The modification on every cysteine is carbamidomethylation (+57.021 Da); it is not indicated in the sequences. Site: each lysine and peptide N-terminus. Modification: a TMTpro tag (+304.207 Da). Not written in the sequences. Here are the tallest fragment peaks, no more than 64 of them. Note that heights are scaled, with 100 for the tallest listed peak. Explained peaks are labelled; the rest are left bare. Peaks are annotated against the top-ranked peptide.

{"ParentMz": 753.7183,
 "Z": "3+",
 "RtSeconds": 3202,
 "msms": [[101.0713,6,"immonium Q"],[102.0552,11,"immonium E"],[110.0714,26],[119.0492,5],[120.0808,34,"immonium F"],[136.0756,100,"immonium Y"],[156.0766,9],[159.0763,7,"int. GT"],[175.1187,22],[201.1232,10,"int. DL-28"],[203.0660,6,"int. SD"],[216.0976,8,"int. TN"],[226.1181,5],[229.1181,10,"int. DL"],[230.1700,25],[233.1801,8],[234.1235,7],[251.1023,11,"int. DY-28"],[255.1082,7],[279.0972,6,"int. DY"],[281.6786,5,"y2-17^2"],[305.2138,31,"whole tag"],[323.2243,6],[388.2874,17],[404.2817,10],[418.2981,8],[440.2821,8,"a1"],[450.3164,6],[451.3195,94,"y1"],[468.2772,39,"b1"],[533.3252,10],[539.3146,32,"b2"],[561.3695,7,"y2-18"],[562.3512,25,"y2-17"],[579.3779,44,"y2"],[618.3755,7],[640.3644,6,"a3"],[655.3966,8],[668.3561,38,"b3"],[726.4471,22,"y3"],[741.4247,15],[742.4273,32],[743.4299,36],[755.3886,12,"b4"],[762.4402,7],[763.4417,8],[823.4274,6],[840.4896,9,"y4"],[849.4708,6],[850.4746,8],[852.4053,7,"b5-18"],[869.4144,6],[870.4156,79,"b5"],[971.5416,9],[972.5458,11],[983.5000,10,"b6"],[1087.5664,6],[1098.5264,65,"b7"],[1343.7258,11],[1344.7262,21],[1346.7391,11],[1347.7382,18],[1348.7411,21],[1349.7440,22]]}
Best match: YAESDLDYGTNFQK (secure)
Precursor mass error: -1.0 ppm
Intensity explained: 63%
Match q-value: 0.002
Source protein: Ephrin type-A receptor 2 (EPHA2, P29317)
Location: 123-136
Neutral mass: 2258.133 Da
Peptide ends: one end was not made by the enzyme
Order not shown by the fragments: Y8-T10

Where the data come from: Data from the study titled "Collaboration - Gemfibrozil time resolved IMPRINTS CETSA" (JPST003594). The specimen is from Homo sapiens. PC3 cells treated with gemfibrozil or DMSO, heat-challenged at several temperatures, soluble proteins digested, TMT16 labelled and pooled per temperature, fractionated offline, analysed on a Q Exactive. Recorded for this sample: strain: PC3; fraction: 7. The protease here was trypsin. The instrument was Q Exactive, and the fragmentation method was HCD.